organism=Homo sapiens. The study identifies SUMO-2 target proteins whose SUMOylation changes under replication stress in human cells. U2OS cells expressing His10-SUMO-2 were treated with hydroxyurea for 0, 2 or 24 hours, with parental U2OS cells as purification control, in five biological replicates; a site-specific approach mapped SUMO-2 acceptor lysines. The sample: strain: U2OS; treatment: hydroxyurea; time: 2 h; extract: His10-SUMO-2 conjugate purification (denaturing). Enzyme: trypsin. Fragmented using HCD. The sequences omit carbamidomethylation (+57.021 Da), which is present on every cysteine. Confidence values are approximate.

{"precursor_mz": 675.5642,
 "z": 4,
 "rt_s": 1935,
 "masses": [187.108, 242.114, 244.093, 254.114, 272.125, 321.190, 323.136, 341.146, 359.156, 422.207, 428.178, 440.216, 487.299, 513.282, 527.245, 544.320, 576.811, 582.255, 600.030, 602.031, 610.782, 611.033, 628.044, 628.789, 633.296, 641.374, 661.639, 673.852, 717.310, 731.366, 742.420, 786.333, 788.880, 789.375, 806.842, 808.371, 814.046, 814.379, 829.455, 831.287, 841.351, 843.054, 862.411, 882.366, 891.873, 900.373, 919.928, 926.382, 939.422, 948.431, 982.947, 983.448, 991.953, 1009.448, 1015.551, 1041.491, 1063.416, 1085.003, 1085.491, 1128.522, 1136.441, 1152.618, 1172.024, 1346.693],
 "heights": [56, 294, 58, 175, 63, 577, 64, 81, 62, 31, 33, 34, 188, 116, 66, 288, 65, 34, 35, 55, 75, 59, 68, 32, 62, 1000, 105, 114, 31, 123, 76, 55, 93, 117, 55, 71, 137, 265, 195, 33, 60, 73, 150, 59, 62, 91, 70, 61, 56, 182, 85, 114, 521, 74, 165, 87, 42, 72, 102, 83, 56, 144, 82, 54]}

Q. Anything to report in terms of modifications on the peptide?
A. None to report.

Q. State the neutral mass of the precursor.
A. 2698.228 Da, obtained as 4 × (m/z − 1.00728).

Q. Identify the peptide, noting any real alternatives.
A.
1. ATSPSSSVSGDFDDGHHSVSTPGPSRK (high)

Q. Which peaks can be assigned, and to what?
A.
m/z 487.299: y4
m/z 544.320: y5
m/z 641.374: y6
m/z 321.190: y6++
m/z 742.420: y7
m/z 829.455: y8
m/z 1015.551: y10
m/z 1152.618: y11
m/z 576.811: y11++
m/z 1346.693: y13
m/z 673.852: y13++
m/z 731.366: y14++
m/z 788.880: y15++
m/z 862.411: y16++
m/z 919.928: y17++
m/z 948.431: y18++
m/z 991.953: y19++
m/z 661.639: y19+++
m/z 1041.491: y20++
m/z 1085.003: y21++
m/z 1128.522: y22++
m/z 1172.024: y23++
m/z 814.046: y24+++
m/z 610.782: y24++++
m/z 843.054: y25+++
m/z 939.422: y18-H2O++
m/z 982.947: y19-H2O++
m/z 983.448: y19-NH3++
m/z 242.114: b3-H2O
m/z 187.108: int(SV)
m/z 254.114: int(SPS-H2O)
m/z 272.125: int(SPS)
m/z 359.156: int(SPSS)
m/z 611.033: y24++++ M+1
m/z 789.375: y15++ M+1
m/z 814.379: y24+++ M+1